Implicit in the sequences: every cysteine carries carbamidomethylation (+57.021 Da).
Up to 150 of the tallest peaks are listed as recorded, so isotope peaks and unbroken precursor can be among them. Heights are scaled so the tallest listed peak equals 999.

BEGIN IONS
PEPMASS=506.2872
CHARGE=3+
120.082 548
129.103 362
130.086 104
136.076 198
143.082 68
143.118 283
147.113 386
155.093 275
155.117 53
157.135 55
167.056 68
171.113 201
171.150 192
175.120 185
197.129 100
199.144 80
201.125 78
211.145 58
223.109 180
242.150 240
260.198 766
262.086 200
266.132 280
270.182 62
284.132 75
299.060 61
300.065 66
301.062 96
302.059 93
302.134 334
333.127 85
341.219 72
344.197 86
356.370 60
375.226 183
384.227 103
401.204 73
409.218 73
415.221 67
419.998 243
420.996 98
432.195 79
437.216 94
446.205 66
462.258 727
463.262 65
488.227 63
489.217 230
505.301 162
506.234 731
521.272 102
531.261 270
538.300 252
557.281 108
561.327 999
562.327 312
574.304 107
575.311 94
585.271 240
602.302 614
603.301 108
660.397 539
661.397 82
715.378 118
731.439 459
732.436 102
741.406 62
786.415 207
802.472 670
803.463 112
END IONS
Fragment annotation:
* 129.103 = a2+
* 130.086 = y1-NH3+
* 143.082 = internal AA
* 143.118 = internal GI-CO
* 147.113 = y1+
* 171.113 = internal GI
* 171.150 = internal VV-CO
* 199.144 = internal VV
* 242.150 = internal AAV
* 260.198 = y2+
* 262.086 = internal NM[Oxidation]
* 270.182 = b3+
* 302.134 = internal VSD
* 333.127 = internal NM[Oxidation]A
* 341.219 = internal AAVV
* 375.226 = y3+
* 384.227 = b4+
* 401.204 = internal VVSD
* 415.221 = internal VSDL
* 432.195 = internal GINM[Oxidation]
* 462.258 = y4+
* 463.262 = y4+ isotope
* 531.261 = b5+
* 538.300 = b6-CH4SO+
* 561.327 = y5+
* 562.327 = y5+ isotope
* 574.304 = a6+
* 585.271 = b6-NH3+
* 602.302 = b6+
* 603.301 = b6+ isotope
* 660.397 = y6+
* 661.397 = y6+ isotope
* 715.378 = b7+
* 731.439 = y7+
* 732.436 = y7+ isotope
* 786.415 = b8+
* 802.472 = y8+
Peptide call: VGINM[Oxidation]AIAAVVSDLK
Posterior probability: 99%
Molecular formula: C66H117N17O21S | Error: +4.4 ppm | Explained intensity: 67% | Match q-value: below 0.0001 | Observed mass: 1515.840 Da

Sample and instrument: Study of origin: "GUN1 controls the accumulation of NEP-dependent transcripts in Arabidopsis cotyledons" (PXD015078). The sample analysed here came from Arabidopsis thaliana. Recorded for this sample: strain: Col-0; genotype: wild type; material: seedlings (cotyledons); treatment: lincomycin; time: 6 days after sowing; extract: soluble protein fraction. Proteins were subjected to digestion with trypsin. The spectra were recorded on Q Exactive.